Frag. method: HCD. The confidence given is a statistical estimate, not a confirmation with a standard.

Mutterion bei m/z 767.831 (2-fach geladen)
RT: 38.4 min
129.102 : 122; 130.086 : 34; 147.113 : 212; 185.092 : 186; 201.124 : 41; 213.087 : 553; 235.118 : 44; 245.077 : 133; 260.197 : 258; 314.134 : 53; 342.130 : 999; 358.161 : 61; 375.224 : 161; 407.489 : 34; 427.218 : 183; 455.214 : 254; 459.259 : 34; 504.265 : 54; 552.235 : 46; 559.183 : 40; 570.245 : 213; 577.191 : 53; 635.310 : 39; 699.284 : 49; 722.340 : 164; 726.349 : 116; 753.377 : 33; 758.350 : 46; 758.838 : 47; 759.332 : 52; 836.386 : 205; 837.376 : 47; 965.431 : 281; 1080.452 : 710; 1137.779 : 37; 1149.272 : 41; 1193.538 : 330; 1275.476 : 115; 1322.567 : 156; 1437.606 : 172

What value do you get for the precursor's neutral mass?
By the relation M = (m/z − 1.00728) × 2, M is 1533.647 Da.

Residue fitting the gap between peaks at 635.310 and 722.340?
The spacing comes out at 87.030. That corresponds to serine (S), residue mass 87.032.

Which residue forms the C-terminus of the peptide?
K = lysine.

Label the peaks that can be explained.
y1 147.113, y2 260.197, y3 375.224, y4 504.265, y5 635.310, y6 722.340, y7 836.386, y8 965.431, y9 1080.452, y10 1193.538, y11 1322.567, y12 1437.606, b2 213.087, b3 342.130, b4 455.214, b5 570.245, b6 699.284, b11 1275.476, y1-H2O 129.102, y1-NH3 130.086, b5-H2O 552.235, a2 185.092, a3 314.134, a4 427.218, DE internal 245.077, DEI internal 358.161

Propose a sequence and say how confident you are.
PDEIDENSMEDIK - 0.99

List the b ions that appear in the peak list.
b2, b3, b4, b5, b6 and b11.